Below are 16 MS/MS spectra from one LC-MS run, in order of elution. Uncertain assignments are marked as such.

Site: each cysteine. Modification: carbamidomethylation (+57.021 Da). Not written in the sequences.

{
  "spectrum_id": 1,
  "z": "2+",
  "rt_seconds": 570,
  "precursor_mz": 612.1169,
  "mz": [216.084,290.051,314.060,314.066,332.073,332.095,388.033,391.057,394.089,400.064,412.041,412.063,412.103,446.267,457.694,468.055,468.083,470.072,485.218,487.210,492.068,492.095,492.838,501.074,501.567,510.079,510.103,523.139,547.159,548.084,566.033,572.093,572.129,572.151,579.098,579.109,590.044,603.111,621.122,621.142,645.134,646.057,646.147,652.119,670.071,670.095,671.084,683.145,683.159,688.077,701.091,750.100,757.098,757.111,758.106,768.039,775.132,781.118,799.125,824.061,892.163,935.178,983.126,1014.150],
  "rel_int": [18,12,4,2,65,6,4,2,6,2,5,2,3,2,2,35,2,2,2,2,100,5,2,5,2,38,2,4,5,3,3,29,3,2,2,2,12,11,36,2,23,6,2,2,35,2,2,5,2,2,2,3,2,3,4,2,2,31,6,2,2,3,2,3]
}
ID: none found

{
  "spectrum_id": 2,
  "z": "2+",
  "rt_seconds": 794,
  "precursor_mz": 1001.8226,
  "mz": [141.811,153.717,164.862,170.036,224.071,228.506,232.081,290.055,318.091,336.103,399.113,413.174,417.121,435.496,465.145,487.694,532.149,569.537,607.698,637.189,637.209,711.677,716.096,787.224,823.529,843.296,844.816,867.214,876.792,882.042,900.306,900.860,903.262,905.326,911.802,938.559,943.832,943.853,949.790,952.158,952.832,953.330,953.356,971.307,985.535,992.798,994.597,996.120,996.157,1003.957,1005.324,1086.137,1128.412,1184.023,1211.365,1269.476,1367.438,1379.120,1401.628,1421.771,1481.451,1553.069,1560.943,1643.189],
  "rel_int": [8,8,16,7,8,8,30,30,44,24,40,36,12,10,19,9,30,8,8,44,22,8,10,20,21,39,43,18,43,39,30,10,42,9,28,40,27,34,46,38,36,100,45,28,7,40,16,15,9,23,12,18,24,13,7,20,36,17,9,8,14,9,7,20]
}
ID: not identified

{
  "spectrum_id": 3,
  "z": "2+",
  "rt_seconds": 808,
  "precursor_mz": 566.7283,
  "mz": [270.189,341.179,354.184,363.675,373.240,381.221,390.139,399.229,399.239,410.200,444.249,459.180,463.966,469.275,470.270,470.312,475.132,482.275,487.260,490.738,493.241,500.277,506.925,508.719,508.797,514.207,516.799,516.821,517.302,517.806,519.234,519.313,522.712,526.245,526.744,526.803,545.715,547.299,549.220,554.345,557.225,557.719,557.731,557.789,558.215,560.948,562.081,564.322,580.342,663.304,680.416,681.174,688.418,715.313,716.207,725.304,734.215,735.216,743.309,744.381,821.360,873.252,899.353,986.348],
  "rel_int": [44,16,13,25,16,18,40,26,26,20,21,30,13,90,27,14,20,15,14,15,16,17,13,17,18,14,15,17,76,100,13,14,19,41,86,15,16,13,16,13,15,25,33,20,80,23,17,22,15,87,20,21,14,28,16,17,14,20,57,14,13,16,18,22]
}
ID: RLETY(+79.97)Y(+79.97)K (99%)
Modified residues: phosphorylation on Y5 and phosphorylation on Y6; Intensity explained: 25%; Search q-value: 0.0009
Peak identities: 270.189 -> b2, 381.221 -> b3-H2O, 390.139 -> y2, 399.239 -> b3, 482.275 -> b4-H2O, 500.277 -> b4, 557.719 -> precursor-H2O²⁺, 558.215 -> precursor-NH3²⁺, 715.313 -> a5, 716.207 -> y4-H2O, 725.304 -> b5-H2O, 734.215 -> y4, 743.309 -> b5, 986.348 -> b6

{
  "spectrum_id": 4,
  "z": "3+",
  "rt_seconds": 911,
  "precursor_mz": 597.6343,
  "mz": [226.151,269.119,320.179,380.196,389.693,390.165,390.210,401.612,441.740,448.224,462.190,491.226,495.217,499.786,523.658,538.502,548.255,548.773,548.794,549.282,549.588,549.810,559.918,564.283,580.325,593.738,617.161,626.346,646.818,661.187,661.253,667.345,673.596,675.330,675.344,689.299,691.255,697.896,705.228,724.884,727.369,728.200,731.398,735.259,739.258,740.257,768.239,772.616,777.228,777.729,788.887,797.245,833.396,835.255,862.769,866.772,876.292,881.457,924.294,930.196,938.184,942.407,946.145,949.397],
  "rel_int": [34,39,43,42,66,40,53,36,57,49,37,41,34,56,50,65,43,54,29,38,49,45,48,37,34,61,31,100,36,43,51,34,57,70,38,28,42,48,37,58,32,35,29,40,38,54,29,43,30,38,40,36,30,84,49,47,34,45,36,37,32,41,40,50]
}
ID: DVVQM(+15.99)VAQLVSEDVDK (30%); else other (70%)
Peak identities: 675.330 -> y12²⁺, 788.887 -> y14²⁺

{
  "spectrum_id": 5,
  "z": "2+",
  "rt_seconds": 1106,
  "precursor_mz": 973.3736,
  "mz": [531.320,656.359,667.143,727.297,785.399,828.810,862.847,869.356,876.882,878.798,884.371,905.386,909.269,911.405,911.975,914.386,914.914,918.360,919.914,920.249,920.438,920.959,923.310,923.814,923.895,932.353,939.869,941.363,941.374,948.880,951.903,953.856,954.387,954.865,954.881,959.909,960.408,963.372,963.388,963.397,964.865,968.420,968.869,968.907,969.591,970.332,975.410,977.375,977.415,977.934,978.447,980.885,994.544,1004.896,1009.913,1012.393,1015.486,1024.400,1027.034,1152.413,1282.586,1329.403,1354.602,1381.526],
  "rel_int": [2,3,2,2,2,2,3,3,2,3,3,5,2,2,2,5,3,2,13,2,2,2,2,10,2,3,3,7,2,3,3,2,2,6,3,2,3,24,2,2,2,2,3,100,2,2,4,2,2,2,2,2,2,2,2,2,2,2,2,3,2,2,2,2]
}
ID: no peptide assigned

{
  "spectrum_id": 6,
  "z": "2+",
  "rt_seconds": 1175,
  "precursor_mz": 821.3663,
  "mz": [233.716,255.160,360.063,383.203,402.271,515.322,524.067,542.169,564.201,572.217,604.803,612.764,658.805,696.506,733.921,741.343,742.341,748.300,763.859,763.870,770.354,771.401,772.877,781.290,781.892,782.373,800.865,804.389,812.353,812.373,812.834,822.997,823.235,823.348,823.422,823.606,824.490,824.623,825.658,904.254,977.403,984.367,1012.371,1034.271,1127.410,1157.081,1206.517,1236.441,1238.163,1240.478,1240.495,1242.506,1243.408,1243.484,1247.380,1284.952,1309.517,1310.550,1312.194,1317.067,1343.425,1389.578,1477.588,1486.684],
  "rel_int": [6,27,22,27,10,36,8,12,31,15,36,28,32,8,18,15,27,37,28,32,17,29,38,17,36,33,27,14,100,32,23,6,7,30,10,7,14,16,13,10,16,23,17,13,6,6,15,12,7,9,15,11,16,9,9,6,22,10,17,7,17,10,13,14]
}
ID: RPEPSSDY(+79.97)DLSPAK (65%); else RPEPSS(+79.97)DYDLSPAK (15%); else RPEPS(+79.97)SDYDLSPAK (10%)
Peak identities under the best match: 383.203 -> b3, 515.322 -> y5, 564.201 -> b9²⁺, 748.300 -> b13²⁺, 812.353 -> precursor-H2O²⁺, 812.834 -> precursor-NH3²⁺, 1012.371 -> b8, 1127.410 -> b9, 1240.495 -> b10, 1242.506 -> y11-NH3, 1309.517 -> b11-H2O, 1477.588 -> b13-H2O

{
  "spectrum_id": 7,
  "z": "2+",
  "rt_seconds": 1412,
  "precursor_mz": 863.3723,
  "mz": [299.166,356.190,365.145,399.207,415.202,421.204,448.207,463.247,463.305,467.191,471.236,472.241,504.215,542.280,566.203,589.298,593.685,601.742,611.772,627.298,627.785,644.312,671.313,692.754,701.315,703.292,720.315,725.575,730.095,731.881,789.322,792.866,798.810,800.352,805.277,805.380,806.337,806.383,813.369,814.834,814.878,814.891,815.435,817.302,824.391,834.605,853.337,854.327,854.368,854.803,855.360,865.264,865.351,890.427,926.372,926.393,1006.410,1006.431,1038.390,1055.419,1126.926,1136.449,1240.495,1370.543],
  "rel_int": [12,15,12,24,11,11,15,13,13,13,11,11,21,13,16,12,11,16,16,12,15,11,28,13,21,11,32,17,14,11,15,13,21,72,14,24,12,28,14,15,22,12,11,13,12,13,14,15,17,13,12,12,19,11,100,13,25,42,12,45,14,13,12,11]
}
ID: AAAAAWEEPSS(+79.97)GNGTAR (50%); else AAAAAWEEPSSGNGT(+79.97)AR (30%); else AAAAAWEEPS(+79.97)SGNGTAR (10%)
Peak identities under the best match: 356.190 -> b5, 542.280 -> b6, 644.312 -> y7-H3PO4, 671.313 -> b7, 800.352 -> b8, 854.368 -> precursor-H2O²⁺, 926.372 -> y9, 1038.390 -> y10-NH3, 1055.419 -> y10, 1370.543 -> y12

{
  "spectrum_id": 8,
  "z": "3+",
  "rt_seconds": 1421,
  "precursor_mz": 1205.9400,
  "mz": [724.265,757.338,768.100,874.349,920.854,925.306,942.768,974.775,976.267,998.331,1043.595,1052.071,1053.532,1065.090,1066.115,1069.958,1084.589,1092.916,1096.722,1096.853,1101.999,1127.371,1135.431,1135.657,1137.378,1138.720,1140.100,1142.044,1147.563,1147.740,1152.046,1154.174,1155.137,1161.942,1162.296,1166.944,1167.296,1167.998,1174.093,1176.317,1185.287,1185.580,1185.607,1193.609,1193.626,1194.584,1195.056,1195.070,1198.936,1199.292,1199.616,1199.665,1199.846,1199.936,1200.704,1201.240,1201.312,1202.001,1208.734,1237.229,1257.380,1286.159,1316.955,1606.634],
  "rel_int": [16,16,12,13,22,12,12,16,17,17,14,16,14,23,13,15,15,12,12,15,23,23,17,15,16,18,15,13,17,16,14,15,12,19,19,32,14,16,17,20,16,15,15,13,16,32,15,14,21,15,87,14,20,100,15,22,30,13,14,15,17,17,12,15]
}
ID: none found

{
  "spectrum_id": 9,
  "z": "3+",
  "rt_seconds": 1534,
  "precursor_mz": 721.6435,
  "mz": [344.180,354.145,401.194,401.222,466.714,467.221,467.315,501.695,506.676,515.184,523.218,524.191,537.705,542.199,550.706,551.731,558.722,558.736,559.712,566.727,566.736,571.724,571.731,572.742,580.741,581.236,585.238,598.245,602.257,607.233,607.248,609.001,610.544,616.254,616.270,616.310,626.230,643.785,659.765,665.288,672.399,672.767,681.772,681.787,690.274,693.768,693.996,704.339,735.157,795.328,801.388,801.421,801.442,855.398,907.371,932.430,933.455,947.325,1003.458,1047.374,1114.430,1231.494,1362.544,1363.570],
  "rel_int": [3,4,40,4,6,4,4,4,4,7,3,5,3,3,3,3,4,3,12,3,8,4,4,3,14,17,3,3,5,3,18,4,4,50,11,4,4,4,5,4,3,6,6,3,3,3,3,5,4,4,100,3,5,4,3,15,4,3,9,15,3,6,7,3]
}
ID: SSNREY(+79.97)ETLAMPEGSQAGR (90%)
Modified residues: phosphorylation on Y6; Intensity explained: 62%; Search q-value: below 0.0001
Peak identities: 344.180 -> int. ETL, 401.194 -> y8²⁺, 466.714 -> y9²⁺, 515.184 -> b8-H2O²⁺, 524.191 -> b8²⁺, 571.731 -> b9-H2O²⁺, 580.741 -> b9²⁺, 607.248 -> b10-H2O²⁺, 616.254 -> b10²⁺, 672.767 -> b11-H2O²⁺, 681.772 -> b11²⁺, 704.339 -> y7, 795.328 -> y14²⁺, 801.388 -> y8, 932.430 -> y9, 1003.458 -> y10, 1047.374 -> b8, 1231.494 -> b10, 1362.544 -> b11

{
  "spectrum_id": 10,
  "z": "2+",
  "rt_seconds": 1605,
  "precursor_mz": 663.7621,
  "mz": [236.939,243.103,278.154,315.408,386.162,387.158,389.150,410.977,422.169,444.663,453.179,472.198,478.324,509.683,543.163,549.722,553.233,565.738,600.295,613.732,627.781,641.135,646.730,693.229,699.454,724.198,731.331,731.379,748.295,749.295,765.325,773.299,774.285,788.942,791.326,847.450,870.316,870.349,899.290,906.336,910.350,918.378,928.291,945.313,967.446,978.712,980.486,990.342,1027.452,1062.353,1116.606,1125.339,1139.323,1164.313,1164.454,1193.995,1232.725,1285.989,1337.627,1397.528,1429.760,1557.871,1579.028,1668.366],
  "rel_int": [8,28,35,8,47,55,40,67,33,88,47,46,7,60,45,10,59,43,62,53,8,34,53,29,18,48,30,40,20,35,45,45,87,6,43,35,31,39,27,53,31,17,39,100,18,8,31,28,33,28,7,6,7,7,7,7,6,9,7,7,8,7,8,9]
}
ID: unknown

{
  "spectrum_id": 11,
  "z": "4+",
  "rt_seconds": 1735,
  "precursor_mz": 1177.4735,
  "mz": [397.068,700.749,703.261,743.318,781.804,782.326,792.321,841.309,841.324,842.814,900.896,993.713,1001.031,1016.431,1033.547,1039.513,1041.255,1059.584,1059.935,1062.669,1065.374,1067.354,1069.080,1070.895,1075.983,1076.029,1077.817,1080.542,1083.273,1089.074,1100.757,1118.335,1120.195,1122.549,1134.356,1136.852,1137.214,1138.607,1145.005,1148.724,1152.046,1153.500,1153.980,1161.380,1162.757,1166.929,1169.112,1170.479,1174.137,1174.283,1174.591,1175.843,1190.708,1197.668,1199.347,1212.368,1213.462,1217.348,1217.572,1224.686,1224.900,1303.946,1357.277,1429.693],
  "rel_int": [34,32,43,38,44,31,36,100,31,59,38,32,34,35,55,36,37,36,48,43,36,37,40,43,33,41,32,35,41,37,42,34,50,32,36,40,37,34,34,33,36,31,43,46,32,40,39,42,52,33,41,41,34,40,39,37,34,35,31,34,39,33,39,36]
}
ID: unassigned

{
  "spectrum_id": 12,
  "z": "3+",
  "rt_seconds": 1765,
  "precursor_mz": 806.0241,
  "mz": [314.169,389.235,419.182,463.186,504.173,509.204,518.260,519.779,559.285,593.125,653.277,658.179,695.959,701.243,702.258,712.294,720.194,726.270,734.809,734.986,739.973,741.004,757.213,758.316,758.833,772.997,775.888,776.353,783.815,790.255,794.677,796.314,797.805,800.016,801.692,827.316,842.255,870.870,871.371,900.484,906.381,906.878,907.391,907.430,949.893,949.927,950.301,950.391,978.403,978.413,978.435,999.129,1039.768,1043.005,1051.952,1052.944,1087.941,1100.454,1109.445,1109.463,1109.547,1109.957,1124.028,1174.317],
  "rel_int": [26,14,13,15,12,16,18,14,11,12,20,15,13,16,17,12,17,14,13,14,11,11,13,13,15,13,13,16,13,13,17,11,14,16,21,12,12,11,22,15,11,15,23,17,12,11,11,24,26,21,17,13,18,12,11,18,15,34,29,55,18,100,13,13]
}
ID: VVDFGSATY(+79.97)DDEHHSTLVSTR (90%)
Modified residues: phosphorylation on Y9; Intensity explained: 38%
Peak identities: 314.169 -> b3, 518.260 -> b5, 739.973 -> y19³⁺, 772.997 -> y20³⁺, 800.016 -> precursor-H2O³⁺, 827.316 -> b14²⁺, 870.870 -> y14²⁺, 871.371 -> y14²⁺ M+1, 900.484 -> y8, 906.381 -> y15²⁺, 906.878 -> y15²⁺ M+1, 949.893 -> y16²⁺, 950.391 -> y16²⁺ M+1, 978.413 -> y17²⁺, 1051.952 -> y18²⁺, 1100.454 -> y19-H2O²⁺, 1109.463 -> y19²⁺, 1109.957 -> y19²⁺ M+1

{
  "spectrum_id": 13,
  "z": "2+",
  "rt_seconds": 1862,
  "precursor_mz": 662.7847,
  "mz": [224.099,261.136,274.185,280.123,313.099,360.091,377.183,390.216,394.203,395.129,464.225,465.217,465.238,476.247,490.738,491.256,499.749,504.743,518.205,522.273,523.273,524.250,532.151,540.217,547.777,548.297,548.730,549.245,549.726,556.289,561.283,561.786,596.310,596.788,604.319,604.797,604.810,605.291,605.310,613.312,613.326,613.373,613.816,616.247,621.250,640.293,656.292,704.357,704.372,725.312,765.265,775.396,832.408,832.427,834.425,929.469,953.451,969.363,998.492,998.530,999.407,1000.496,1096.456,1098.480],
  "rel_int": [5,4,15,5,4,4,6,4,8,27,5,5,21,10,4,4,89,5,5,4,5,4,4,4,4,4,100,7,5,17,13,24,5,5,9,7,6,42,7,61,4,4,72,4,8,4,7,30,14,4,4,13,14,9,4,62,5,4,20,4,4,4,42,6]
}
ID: no reliable match

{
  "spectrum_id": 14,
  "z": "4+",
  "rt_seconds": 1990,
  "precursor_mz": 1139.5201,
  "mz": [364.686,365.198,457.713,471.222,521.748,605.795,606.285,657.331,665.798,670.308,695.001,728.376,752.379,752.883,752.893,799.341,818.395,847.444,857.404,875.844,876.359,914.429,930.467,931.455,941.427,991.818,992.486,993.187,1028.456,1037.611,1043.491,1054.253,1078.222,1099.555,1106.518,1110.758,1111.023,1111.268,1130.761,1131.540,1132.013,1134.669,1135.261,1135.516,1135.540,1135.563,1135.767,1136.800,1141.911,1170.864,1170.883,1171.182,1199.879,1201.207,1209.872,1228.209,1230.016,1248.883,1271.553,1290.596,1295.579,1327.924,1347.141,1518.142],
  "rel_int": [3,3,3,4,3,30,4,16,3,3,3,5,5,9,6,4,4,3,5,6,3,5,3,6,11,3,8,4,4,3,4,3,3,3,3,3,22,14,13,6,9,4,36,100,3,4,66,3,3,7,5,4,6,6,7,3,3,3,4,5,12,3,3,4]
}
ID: not identified

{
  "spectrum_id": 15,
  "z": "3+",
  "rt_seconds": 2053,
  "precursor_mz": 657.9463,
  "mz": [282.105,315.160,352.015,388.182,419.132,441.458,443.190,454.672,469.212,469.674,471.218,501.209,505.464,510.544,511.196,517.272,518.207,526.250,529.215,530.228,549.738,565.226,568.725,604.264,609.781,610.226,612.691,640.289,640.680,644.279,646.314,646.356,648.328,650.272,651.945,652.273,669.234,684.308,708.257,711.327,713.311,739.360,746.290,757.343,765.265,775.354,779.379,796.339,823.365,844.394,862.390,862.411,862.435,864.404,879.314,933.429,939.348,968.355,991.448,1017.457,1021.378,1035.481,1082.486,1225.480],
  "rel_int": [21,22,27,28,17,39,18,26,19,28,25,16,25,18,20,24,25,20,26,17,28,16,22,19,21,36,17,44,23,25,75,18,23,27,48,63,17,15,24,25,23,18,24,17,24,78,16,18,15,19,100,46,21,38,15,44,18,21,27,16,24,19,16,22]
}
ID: TES(+79.97)PATAAETASEELDNR (50%); else T(+79.97)ESPATAAETASEELDNR (25%); else TESPAT(+79.97)AAETASEELDNR (10%); else other (15%)
Peak identities under the best match: 388.182 -> y6²⁺, 517.272 -> y4, 640.289 -> b7-H3PO4, 646.314 -> y5, 651.945 -> precursor-H2O³⁺, 652.273 -> precursor-NH3³⁺, 711.327 -> b8-H3PO4, 757.343 -> y6-H2O, 775.354 -> y6, 862.390 -> y7, 933.429 -> y8, 1017.457 -> y9-NH3, 1021.378 -> b10-H2O

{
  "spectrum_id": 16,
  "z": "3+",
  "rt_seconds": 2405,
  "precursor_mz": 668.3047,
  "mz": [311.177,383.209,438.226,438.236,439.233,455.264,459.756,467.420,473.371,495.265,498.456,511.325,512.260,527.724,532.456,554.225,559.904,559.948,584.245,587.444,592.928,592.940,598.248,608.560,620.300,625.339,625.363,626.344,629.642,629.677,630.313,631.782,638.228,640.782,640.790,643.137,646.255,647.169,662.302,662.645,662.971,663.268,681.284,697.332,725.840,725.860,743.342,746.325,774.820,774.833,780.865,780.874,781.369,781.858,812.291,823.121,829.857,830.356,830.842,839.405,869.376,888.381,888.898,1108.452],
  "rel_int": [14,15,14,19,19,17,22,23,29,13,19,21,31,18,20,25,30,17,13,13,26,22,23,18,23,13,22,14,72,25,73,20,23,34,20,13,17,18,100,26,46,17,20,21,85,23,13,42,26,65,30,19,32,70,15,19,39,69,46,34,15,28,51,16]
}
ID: QVVQGLLS(+79.97)ETY(+79.97)LEAHR (55%); else QVVQGLLS(+79.97)ET(+79.97)YLEAHR (30%); else QVVQGLLSET(+79.97)Y(+79.97)LEAHR (15%)
Peak identities under the best match: 383.209 -> y3, 438.236 -> b4-NH3, 455.264 -> b4, 495.265 -> b5-NH3, 512.260 -> y4, 584.245 -> y9-H3PO4²⁺, 625.339 -> y5, 625.363 -> b6, 640.790 -> y10-H3PO4²⁺, 662.302 -> precursor-H2O³⁺, 697.332 -> y11-H3PO4²⁺, 725.840 -> y12-H3PO4²⁺, 746.325 -> y11²⁺, 774.833 -> y12²⁺, 829.857 -> y13-H2O²⁺, 830.356 -> y13-NH3²⁺, 839.405 -> y14-H3PO4²⁺, 888.381 -> y14²⁺

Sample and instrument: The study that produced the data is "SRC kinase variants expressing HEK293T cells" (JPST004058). The sample was obtained from Homo sapiens. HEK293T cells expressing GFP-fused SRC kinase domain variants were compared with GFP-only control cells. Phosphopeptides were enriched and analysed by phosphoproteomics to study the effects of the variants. Sample details: strain: HEK293T; material: cell lysate; extract: TiO2 phosphopeptide enrichment. Cleavage enzyme: trypsin.